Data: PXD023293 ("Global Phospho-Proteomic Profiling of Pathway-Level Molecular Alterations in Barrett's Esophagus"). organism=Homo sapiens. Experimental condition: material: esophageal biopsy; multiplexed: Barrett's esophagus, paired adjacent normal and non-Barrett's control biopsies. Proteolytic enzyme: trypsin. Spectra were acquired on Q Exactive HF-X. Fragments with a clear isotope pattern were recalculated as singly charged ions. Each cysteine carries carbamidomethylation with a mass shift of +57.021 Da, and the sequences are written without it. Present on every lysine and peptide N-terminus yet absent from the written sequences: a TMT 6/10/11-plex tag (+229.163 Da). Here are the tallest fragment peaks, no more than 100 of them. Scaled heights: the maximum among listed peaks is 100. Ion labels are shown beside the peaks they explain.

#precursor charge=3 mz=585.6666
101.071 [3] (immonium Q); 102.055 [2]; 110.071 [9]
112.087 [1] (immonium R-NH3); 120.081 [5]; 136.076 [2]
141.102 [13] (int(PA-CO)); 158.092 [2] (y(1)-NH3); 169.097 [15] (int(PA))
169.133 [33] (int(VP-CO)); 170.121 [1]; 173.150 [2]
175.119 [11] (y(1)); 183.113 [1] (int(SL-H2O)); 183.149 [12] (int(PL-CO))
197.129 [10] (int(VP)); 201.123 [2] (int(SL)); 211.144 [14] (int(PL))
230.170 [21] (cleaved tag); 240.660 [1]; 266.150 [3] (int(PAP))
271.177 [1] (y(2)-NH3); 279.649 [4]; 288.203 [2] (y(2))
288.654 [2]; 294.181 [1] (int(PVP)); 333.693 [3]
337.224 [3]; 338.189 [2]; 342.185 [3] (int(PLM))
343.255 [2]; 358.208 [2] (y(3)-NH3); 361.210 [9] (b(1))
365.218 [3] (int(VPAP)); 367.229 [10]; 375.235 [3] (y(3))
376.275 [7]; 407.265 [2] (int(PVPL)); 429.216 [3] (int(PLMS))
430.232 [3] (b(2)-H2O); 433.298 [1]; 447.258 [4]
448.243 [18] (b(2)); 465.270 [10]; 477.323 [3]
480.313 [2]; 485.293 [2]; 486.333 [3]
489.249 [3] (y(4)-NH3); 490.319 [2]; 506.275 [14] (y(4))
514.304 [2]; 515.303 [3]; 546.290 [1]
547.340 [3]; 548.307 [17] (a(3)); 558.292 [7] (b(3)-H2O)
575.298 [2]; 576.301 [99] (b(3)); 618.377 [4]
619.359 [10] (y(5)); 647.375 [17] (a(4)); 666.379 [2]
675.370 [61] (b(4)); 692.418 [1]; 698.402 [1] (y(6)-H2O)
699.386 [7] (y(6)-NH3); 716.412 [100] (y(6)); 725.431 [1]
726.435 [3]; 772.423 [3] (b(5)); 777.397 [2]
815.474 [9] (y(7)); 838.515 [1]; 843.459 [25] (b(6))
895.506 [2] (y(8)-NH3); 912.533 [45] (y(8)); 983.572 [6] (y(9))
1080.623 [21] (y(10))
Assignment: MSQVPAPVPLMSLR
Assignment confidence: 99%
Elemental formula: C75[13C]4H136N19[15N]O20S2 | Monoisotopic mass: 1753.9786 Da | Error: -0.3 ppm | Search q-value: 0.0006 | Protein's organism: Homo sapiens | Residues whose order the peaks leave open: none